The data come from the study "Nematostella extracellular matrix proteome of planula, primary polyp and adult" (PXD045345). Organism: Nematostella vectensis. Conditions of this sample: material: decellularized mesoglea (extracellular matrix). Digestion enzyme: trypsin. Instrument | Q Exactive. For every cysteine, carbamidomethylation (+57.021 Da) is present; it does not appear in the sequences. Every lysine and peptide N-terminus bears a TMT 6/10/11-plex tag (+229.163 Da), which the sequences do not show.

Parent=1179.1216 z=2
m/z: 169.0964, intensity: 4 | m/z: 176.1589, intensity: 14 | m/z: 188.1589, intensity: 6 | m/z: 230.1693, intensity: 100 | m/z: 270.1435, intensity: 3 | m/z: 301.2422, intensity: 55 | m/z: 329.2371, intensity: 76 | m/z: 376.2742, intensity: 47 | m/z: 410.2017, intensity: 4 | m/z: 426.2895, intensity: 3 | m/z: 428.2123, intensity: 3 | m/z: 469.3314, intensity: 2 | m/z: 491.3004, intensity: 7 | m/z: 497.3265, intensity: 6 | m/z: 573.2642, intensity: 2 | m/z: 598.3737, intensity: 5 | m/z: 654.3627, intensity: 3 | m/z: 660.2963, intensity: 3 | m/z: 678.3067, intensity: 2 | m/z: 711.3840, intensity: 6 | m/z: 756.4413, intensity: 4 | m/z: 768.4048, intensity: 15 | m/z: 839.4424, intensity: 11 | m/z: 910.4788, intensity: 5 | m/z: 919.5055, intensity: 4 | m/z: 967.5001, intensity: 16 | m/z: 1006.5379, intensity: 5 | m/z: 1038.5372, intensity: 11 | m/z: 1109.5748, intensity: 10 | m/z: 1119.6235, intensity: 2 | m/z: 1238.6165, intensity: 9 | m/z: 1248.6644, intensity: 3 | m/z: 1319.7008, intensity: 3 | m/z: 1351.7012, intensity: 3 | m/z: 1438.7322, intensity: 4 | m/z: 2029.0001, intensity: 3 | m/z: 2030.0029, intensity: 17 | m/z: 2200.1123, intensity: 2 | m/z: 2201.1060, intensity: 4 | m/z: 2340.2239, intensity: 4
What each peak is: y1 +K (376.2742); y2 +D (491.3004); y3 +Y (654.3627); y4 +G (711.3840); y5 +G (768.4048); y6 +A (839.4424); y7 +A (910.4788); y8 +G (967.5001); y9 +A (1038.5372); y10 +A (1109.5748); y11 +E (1238.6165); y12 +I (1351.7012); y13 +S (1438.7322); y19 (2029.0001); b1 +V (329.2371); b2 +P (426.2895); b3 +A (497.3265); b4 +T (598.3737); b6 +GT (756.4413); b7 +Y (919.5055); b8 +S (1006.5379); b9 +I (1119.6235); b10 +E (1248.6644); b11 +A (1319.7008); a1 (301.2422); a3 (469.3314); int PA (169.0964); int PAT (270.1435); int PATGT (428.2123); cleaved tag (230.1693)
Proposed sequence: VPATGTYSIEAAGAAGGYDK (high, 99%)
PTMs: only the fixed ones | Formula: C99[13C]8H167N23[15N]2O34 | Calculated monoisotopic mass: 2356.2316 Da | From protein: Uncharacterized protein (NEMVEDRAFT_v1g243682, A7S917) | Order taken from the database: G5-T6